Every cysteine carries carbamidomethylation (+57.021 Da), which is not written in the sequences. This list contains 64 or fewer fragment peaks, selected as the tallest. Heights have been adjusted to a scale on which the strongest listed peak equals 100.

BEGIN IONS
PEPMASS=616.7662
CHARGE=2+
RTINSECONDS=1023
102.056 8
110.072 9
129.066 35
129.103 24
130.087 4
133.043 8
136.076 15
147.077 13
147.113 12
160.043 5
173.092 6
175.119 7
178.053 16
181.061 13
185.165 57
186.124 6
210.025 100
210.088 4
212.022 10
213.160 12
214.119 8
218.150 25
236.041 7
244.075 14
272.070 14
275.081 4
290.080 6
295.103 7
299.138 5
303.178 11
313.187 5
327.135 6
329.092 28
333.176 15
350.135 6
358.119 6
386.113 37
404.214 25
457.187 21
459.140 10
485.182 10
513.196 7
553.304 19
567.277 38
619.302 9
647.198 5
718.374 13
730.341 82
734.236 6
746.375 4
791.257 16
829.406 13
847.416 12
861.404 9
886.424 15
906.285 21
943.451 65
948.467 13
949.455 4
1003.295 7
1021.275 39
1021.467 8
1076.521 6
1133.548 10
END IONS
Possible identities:
1. ECGGVYYADAK (prob. 0.99)
Modified residues: only the fixed ones | Elemental formula: C53H77N13O19S | Calculated monoisotopic mass: 1231.5179 Da | Error: -0.1 ppm | Matched intensity: 45% | Bond coverage: 9 of 10 | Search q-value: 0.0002 | Organism: Acanthamoeba castellanii | Observed mass: 1231.518 Da | Order not shown by the fragments: E1-C2
Fragment ions:
- 147.113: y1
- 218.150: y2
- 333.176: y3
- 404.214: y4
- 567.277: y5
- 730.341: y6
- 829.406: y7
- 886.424: y8
- 943.451: y9
- 290.080: b2
- 129.103: y1-H2O
- 130.087: y1-NH3
- 272.070: b2-H2O
- 329.092: b3-H2O
- 386.113: b4-H2O
- 485.182: b5-H2O
- 102.056: a1
- 214.119: int GGV
- 275.081: int CGG
- 350.135: int YAD
- 513.196: int YYAD
- 133.043: Imm-C(cam)
- 136.076: Imm-Y

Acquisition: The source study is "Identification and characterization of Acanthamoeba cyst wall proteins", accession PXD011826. The sample is from Acanthamoeba castellanii str. Neff. Sample conditions: strain: Neff; material: purified mature cyst walls. Cleaved with trypsin.